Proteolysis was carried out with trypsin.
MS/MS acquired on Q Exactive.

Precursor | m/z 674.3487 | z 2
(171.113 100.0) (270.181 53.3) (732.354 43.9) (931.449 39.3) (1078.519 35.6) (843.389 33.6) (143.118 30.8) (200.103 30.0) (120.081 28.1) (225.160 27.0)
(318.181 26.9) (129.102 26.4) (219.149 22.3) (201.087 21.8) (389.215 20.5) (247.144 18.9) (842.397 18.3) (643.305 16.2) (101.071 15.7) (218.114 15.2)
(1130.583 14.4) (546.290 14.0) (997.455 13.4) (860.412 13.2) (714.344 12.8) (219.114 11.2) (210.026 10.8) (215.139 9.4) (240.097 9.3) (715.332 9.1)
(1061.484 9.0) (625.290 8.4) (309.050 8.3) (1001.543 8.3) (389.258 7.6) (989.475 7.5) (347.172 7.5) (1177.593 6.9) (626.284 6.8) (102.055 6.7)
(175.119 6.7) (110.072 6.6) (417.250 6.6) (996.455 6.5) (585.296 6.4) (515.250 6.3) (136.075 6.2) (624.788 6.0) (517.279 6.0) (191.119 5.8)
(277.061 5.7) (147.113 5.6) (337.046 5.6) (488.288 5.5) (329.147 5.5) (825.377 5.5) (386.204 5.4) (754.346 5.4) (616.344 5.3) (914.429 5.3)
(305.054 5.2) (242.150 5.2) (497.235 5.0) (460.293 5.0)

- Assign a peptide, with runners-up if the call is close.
  1. VAVFAQGEKAEQA	0.99

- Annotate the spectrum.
  Imm-Q = 101.071 | Imm-E = 102.055 | Imm-F = 120.081 | a2 = 143.118 | b2 = 171.113 | internal FA-CO = 191.119 | y2-H2O = 200.103 | y2-NH3 = 201.087 | y2 = 218.114 | internal FA = 219.114 | internal VF-CO = 219.149 | internal VF = 247.144 | b3 = 270.181 | internal AVF = 318.181 | y3-H2O = 329.147 | internal FAQ = 347.172 | internal GEKA = 386.204 | a4 = 389.258 | b4 = 417.250 | a5 = 460.293 | b5 = 488.288 | y5 = 546.290 | b6 = 616.344 | y7-H2O = 714.344 | y7-NH3 = 715.332 | y7 = 732.354 | y8-H2O = 842.397 | y8-NH3 = 843.389 | y8 = 860.412 | y9-NH3 = 914.429 | y9 = 931.449 | b10 = 1001.543 | y10-NH3 = 1061.484 | y10 = 1078.519 | b11 = 1130.583 | y11 = 1177.593

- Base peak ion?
  m/z 171.113 represents b2, namely the first 2 residues (VA), charge 1+.

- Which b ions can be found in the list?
  b2, b3, b4, b5, b6, b10 and b11.